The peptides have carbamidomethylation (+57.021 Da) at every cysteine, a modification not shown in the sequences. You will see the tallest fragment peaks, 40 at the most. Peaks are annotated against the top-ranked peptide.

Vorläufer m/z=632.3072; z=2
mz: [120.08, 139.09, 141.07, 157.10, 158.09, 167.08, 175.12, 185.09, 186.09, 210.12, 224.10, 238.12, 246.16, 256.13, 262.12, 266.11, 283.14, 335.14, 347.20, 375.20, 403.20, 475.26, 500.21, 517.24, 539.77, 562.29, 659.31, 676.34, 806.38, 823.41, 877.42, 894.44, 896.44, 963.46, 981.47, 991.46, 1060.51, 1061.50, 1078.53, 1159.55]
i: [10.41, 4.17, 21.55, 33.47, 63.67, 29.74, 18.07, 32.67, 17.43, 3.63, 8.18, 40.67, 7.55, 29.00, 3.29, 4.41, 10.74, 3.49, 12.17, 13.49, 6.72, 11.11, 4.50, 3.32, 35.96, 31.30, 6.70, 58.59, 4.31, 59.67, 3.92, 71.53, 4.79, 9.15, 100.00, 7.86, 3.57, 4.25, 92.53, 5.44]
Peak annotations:
* 175.12 = y1
* 246.16 = y2
* 347.20 = y3
* 475.26 = y4
* 562.29 = y5
* 676.34 = y6
* 823.41 = y7
* 894.44 = y8
* 981.47 = y9
* 1078.53 = y10
* 539.77 = y10^2
* 186.09 = b2
* 283.14 = b3
* 659.31 = y6-NH3
* 806.38 = y7-NH3
* 403.20 = y7-H2O^2
* 877.42 = y8-NH3
* 963.46 = y9-H2O
* 1060.51 = y10-H2O
* 1061.50 = y10-NH3
* 266.11 = b3-NH3
* 158.09 = a2
* 157.10 = int PS-CO
* 167.08 = int PS-H2O
* 185.09 = int PS
* 238.12 = int APS-H2O
* 256.13 = int APS
* 262.12 = int FN
* 517.24 = int PSAFN
* 120.08 = F immonium
Peptide: NAPSAFNSQTAR
Conf.: secure, 99%
Modified residues: none
Formula: C52H82N18O19
Precursor neutral mass: 1262.600 Da

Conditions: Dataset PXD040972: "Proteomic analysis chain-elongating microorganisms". Proteolysis was carried out with trypsin. Fragmentation: HCD; instrument: Q Exactive.